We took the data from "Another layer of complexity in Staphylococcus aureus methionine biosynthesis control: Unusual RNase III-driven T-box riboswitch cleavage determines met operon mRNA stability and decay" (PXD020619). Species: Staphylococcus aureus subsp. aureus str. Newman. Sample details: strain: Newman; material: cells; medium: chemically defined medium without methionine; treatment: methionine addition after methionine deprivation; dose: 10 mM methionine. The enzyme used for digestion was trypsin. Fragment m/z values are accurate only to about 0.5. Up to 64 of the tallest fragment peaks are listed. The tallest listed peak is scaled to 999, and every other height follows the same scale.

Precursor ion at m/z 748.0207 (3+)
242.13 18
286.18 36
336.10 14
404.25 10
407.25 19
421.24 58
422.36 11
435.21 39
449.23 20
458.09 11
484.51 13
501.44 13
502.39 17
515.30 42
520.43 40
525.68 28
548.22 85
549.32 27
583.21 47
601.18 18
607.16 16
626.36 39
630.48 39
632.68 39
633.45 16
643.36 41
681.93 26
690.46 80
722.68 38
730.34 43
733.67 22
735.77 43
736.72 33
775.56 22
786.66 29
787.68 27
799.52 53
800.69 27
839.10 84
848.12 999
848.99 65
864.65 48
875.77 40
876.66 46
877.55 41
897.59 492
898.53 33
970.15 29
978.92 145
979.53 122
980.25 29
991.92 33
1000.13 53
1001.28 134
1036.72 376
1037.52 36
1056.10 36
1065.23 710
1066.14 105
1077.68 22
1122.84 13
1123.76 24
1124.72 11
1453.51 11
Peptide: IGDYVWEDVDK(+8.01)DGVQGTDSK(+8.01)
Estimated confidence: 0.99
Next best: none close
Monoisotopic mass: 2241.0408 Da
Error: -0.2 ppm
Backbone bonds with an ion: 11 of 19
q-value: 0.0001
Source protein: Serine-aspartate repeat-containing protein E (sdrE, O86489)
Protein positions: 610-629
Stretches of unproven order: W6-E7, D8-V9, D10-D12, G13-V14, G16-D18, S19-K20
What each peak is: 286.18 (b3), 421.24 (a4), 449.23 (b4), 515.30 (y5), 548.22 (b5), 549.32 (b5 isotope), 626.36 (y6-NH3), 643.36 (y6), 690.46 (y13++), 722.68 (b12++), 799.52 (y8), 839.10 (y15-H2O++), 848.12 (y15++), 864.65 (b15++), 897.59 (y16++), 978.92 (y17++), 1001.28 (b18++), 1036.72 (y18++), 1056.10 (y19-H2O++), 1065.23 (y19++), 1077.68 (b9)